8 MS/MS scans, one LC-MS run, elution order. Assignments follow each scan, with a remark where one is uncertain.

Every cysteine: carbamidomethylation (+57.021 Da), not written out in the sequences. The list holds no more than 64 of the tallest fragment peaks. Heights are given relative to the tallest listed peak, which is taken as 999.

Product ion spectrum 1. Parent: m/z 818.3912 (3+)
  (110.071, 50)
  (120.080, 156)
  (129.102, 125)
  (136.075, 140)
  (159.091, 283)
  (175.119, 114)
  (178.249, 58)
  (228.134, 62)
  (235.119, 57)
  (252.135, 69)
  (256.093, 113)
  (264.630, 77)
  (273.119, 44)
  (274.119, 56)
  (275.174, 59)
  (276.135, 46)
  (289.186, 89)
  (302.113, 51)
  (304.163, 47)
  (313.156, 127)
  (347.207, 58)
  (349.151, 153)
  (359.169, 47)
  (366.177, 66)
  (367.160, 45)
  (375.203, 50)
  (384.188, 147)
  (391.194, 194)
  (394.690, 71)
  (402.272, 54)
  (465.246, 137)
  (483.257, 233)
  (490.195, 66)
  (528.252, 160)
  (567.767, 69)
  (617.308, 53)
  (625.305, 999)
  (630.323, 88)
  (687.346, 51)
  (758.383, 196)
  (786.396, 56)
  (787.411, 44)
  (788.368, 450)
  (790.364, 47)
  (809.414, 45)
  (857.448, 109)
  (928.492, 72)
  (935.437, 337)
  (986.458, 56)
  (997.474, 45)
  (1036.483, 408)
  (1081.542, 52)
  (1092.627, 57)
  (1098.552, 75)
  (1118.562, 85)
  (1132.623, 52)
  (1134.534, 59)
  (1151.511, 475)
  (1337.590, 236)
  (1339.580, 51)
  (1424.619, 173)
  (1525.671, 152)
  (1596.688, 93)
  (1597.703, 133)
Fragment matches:
- 625.305: y5
- 1151.511: y9
- 788.368: y6
- 1036.483: y8
- 935.437: y7
- 159.091: Imm-W
- 1337.590: y10
- 483.257: b4
- 758.383: b7
- 391.194: y3
- 1424.619: y11
- 528.252: y4
- 120.080: Imm-F
- 1525.671: y12
- 384.188: b3
- 136.075: Imm-Y
- 465.246: b4-H2O
- 313.156: y5++
- 175.119: y1
- 256.093: b2
- 857.448: b8
- 630.323: b5
- 264.630: y4++
- 1098.552: b11-H2O
- 928.492: b9
- 394.690: y6++
- 490.195: TSWD internal
- 366.177: b3-H2O
- 228.134: GAV internal
- 235.119: PH internal
- 274.119: SW internal
- 687.346: b6
- 302.113: WD internal
- 375.203: VFGA internal
- 110.071: Imm-H
- 304.163: y2
- 276.135: FGA internal
- 367.160: b3-NH3
Candidate: (+26)-DNKVFGAVATSWDTFYPHSER (0.90)
Backbone bonds with an ion: 19 of 20; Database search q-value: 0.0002; Order not shown by the fragments: D1-N2

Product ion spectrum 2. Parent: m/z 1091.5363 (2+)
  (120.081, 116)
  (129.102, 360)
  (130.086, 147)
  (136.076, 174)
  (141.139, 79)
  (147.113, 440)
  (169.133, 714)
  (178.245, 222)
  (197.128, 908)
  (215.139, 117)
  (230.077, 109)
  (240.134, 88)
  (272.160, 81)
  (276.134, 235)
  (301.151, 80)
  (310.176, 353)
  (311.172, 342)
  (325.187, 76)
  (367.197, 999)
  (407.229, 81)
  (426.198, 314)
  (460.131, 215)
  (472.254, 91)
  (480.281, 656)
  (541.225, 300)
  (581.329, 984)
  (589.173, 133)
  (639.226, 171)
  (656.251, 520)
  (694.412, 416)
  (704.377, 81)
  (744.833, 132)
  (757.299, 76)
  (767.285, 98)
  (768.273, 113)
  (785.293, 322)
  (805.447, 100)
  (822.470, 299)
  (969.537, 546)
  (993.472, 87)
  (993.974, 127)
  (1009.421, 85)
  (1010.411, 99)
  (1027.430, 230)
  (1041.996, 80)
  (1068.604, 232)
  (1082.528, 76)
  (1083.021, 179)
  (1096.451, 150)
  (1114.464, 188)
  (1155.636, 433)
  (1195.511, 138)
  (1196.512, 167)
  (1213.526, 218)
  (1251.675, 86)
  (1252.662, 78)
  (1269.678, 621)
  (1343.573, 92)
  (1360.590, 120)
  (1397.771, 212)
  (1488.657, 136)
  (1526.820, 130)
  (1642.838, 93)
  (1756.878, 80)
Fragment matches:
- 367.197: y3
- 581.329: y5
- 197.128: b2
- 169.133: a2
- 480.281: y4
- 1269.678: y11
- 969.537: y8
- 656.251: b6
- 147.113: y1
- 1155.636: y10
- 694.412: y6
- 129.102: y1-H2O
- 310.176: y2
- 311.172: b3
- 785.293: b7
- 426.198: b4
- 541.225: b5
- 822.470: y7
- 276.134: FQ internal
- 1068.604: y9
- 1027.430: b9
- 1213.526: b11
- 460.131: NDDD internal
- 1397.771: y12
- 1114.464: b10
- 1083.021: prec-NH3++
- 136.076: Imm-Y
- 639.226: b6-NH3
- 1196.512: b11-NH3
- 1096.451: b10-H2O
- 130.086: y1-NH3
- 1195.511: b11-H2O
- 1488.657: b13
- 744.833: b13++
- 1526.820: y13
- 993.974: y17++ iso1
- 1360.590: b12
- 215.139: IT internal
- 120.081: Imm-F
- 768.273: b7-NH3
- 230.077: ND internal
- 805.447: y7-NH3
- 1010.411: b9-NH3
- 767.285: b7-H2O
- 1343.573: b12-NH3
- 993.472: y17++
- 1251.675: y11-H2O
- 1009.421: b9-H2O
- 272.160: TLG internal
- 1756.878: y15
- 301.151: NSV internal
- 1252.662: y11-NH3
- 1082.528: prec-H2O++
- 757.299: a7
Candidate: (+26)-VANDDDEKNSVFQITLGYK (0.80); else something unlisted (0.20)

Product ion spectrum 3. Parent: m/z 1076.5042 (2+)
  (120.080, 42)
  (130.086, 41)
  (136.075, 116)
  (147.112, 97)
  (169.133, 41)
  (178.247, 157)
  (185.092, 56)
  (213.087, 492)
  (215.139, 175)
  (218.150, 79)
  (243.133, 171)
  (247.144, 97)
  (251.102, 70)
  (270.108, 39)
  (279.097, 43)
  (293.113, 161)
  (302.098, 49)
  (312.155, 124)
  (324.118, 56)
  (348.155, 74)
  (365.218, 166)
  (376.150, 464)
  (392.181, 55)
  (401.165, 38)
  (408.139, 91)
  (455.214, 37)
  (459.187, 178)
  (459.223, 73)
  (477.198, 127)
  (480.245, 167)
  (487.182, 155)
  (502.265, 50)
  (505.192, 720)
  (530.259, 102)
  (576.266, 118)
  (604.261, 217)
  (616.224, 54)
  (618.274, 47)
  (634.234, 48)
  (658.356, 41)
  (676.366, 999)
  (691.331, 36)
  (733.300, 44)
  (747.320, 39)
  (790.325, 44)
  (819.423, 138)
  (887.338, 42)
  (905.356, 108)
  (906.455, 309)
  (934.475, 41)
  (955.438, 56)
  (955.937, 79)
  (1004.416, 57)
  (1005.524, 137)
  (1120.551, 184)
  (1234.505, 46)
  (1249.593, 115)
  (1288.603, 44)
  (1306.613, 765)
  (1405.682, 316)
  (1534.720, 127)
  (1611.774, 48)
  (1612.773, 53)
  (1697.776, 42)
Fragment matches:
- 676.366: y6
- 1306.613: y12
- 505.192: EPDY internal
- 213.087: PD internal
- 376.150: PDY internal
- 1405.682: y13
- 906.455: y8
- 604.261: PDYEV internal
- 1120.551: y10
- 215.139: a2
- 243.133: b2
- 480.245: y4
- 365.218: y3
- 293.113: YE internal
- 819.423: y7
- 1005.524: y9
- 1534.720: y14
- 312.155: PVD internal
- 136.075: Imm-Y
- 1249.593: y11
- 530.259: PVDFA internal
- 147.112: y1
- 408.139: DYE internal
- 955.937: y17++ iso1
- 218.150: y2
- 459.223: PVDF internal
- 251.102: DY-CO internal
- 955.438: y17++
- 185.092: PD-CO internal
- 392.181: YEV internal
- 302.098: GED internal
- 618.274: b5
- 1288.603: y12-H2O
- 279.097: DY internal
- 1697.776: y15
- 120.080: Imm-F
- 130.086: y1-NH3
- 658.356: y6-H2O
- 747.320: b6
- 401.165: VGED internal
- 455.214: b4
Candidate: IEPDYEVGEDVSE(me)PVDFAK (0.90)
Backbone bonds with an ion: 15 of 18; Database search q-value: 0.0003; Species: Prevotella intermedia; Order not shown by the fragments: I1-E2, P3-D4, P14-V15

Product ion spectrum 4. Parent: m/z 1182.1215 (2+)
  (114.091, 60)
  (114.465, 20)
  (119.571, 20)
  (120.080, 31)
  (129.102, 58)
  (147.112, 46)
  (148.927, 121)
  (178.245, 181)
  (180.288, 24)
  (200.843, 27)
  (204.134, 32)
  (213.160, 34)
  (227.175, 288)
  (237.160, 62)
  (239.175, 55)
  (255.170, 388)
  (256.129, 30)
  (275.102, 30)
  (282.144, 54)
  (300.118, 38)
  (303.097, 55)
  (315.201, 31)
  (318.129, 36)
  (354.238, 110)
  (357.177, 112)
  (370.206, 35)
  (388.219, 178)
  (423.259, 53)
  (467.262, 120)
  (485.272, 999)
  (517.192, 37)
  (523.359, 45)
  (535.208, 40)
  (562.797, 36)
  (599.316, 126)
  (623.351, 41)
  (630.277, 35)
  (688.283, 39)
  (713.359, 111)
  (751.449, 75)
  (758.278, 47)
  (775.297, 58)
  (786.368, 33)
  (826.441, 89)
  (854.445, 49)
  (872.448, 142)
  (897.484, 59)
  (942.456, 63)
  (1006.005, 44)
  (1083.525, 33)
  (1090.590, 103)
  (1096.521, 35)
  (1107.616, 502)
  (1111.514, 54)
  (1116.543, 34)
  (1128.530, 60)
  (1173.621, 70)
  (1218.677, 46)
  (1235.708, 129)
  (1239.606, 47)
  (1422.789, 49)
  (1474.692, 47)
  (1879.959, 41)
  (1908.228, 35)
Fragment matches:
- 485.272: y5
- 1107.616: y11
- 255.170: b2
- 227.175: a2
- 388.219: y4
- 1235.708: y12
- 599.316: y6
- 467.262: y5-H2O
- 713.359: y7
- 354.238: b3
- 1090.590: y11-NH3
- 826.441: y8
- 942.456: b9
- 237.160: b2-H2O
- 114.091: a1
- 1128.530: b10
- 897.484: y9
- 129.102: y1-H2O
- 282.144: PPS internal
- 1111.514: b10-NH3
- 423.259: b4-H2O
- 1239.606: b11-NH3
- 147.112: y1
- 1218.677: y12-NH3
- 623.351: PLAINN internal
- 370.206: y4-H2O
- 213.160: LV internal
- 204.134: y2
Candidate: (ac)-VLVSTDGNNWKPLAINNPPSGK (0.90)
Backbone bonds with an ion: 13 of 21; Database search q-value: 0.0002; Order not shown by the fragments: V1-L2, S4-N9, P12-L13, P19-S20

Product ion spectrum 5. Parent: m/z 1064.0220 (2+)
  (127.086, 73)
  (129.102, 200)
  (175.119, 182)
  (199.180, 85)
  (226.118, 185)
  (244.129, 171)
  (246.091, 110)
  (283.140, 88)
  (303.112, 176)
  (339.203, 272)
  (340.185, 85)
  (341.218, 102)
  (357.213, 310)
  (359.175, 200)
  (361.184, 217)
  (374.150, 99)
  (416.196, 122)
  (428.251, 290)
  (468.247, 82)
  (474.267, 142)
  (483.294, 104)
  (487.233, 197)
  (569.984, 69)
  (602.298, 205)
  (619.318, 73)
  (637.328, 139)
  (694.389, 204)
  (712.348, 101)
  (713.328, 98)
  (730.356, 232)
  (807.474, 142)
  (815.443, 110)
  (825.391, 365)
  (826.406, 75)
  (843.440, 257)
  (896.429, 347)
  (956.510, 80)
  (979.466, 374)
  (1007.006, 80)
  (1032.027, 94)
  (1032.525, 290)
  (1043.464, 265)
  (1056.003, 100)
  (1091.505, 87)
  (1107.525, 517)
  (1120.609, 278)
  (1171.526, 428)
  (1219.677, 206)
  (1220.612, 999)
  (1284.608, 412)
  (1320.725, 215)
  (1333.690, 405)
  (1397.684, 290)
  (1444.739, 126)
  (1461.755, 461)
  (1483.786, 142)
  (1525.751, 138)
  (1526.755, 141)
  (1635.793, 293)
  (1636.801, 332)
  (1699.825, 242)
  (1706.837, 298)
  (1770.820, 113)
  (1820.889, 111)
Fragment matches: none
Candidate: unidentified

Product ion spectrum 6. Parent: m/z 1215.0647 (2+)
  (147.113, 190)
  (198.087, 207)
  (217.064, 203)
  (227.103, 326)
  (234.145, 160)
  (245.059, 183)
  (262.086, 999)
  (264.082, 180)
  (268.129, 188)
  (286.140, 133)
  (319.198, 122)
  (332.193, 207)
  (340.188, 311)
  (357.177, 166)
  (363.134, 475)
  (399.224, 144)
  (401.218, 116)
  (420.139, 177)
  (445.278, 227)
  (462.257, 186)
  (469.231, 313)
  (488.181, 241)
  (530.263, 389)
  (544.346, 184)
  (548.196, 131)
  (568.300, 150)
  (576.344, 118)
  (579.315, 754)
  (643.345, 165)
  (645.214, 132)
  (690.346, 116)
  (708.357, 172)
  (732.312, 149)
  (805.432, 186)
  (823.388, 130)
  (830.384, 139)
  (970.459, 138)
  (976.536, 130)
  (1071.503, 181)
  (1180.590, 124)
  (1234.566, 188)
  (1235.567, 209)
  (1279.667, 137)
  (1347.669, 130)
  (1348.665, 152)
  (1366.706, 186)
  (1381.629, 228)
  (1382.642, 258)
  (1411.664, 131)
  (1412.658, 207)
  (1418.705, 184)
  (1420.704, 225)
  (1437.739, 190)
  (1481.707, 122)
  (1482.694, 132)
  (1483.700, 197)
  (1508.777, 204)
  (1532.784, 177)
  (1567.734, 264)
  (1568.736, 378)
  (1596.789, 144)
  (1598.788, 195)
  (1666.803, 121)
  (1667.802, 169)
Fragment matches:
- 445.278: y4
- 1420.704: y13-NH3
- 332.193: y3
- 1508.777: y14
- 1437.739: y13
- 147.113: y1
- 1366.706: y12
- 544.346: y5
- 264.082: a2
- 420.139: b3
- 1279.667: y11
- 645.214: b5-NH3
- 548.196: b4
Candidate: CMQQNMQAASTFMQDLVLNAK (0.90)
Backbone bonds with an ion: 10 of 20; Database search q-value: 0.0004; Termini: one end was not made by the enzyme; Order not shown by the fragments: C1-Q3, N5-Q7, T11-L16, N19-A20

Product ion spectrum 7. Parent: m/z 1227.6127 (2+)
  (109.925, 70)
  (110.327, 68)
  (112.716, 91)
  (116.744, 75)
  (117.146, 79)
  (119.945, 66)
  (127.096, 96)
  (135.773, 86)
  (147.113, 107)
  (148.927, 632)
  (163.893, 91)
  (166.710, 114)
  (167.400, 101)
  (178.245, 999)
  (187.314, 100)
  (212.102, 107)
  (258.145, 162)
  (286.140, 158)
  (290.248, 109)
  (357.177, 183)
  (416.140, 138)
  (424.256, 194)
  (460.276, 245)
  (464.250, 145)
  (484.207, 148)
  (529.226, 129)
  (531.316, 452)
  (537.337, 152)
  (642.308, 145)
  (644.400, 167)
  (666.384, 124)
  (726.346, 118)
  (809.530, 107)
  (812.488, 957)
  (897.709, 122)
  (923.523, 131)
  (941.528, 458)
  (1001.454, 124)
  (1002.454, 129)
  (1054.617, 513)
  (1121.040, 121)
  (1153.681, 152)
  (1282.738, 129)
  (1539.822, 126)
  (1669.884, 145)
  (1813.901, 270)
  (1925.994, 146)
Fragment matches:
- 812.488: y8
- 1054.617: y10
- 941.528: y9
- 531.316: y5
- 460.276: y4
- 424.256: PAIAA internal
- 357.177: QEV internal
- 644.400: y6
- 258.145: y2-H2O
- 286.140: N(deam)GL internal
- 537.337: PAIAAL internal
- 1153.681: y11
- 1925.994: y18
- 642.308: b7
- 416.140: b5
- 923.523: y9-H2O
- 529.226: b6
- 1282.738: y12
- 1539.822: y14
- 147.113: y1
Candidate: AGDN(deam)GLLGSEEQEVIEPAIAALEK (0.90)
Backbone bonds with an ion: 13 of 23; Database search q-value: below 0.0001; Order not shown by the fragments: A1-G5, G8-E10, E11-Q12, P17-A18, A21-E23

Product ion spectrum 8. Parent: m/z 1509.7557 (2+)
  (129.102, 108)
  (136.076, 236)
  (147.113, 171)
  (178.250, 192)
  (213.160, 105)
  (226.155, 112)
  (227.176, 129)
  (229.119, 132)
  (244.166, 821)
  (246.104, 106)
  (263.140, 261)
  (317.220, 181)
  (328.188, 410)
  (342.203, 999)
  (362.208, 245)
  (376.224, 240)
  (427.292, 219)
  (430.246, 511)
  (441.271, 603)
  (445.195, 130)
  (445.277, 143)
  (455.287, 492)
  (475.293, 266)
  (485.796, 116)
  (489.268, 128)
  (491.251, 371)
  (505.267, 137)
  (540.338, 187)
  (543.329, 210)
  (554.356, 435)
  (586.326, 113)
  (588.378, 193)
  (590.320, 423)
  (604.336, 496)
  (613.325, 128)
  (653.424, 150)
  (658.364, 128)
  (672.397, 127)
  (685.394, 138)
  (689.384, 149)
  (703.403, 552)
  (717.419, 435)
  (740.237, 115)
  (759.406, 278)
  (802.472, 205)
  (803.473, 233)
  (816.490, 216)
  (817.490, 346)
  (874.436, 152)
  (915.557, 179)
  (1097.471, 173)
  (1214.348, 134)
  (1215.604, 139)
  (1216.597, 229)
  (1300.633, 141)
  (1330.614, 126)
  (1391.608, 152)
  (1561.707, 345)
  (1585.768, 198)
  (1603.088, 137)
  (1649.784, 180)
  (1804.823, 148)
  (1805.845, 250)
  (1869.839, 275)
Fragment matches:
- 342.203: b3
- 244.166: y2
- 441.271: IDLV internal
- 430.246: y3
- 455.287: b4
- 717.419: b6
- 554.356: b5
- 328.188: DLV internal
- 491.251: DLVY internal
- 817.490: b7 iso1
- 759.406: y6
- 475.293: LVYV internal
- 362.208: VYV internal
- 376.224: LVY internal
- 136.076: Imm-Y
- 1216.597: y11 iso1
- 427.292: a4
- 816.490: b7
- 543.329: y4
- 915.557: b8
- 147.113: y1
- 874.436: y7
- 1215.604: y11
- 445.195: LDTD internal
- 227.176: b2
- 658.364: y5
- 226.155: y2-H2O
- 129.102: y1-H2O
Candidate: IIDLVYVVYAGYAQSM(ox)GGNLDTDIWPK isolated at M+1 (0.90)
Backbone bonds with an ion: 15 of 26; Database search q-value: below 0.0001; Order not shown by the fragments: Y9-M16, G17-L20

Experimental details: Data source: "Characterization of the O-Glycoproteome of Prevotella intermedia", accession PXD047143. Species: Prevotella intermedia ATCC 25611 = DSM 20706. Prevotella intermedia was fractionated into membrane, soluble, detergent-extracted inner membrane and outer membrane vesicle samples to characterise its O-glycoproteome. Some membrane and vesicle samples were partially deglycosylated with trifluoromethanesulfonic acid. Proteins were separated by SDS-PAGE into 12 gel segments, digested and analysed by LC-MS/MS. Sample details: strain: ATCC 25611. Digestion: trypsin. Tandem mass spectra were obtained on Orbitrap Fusion Lumos.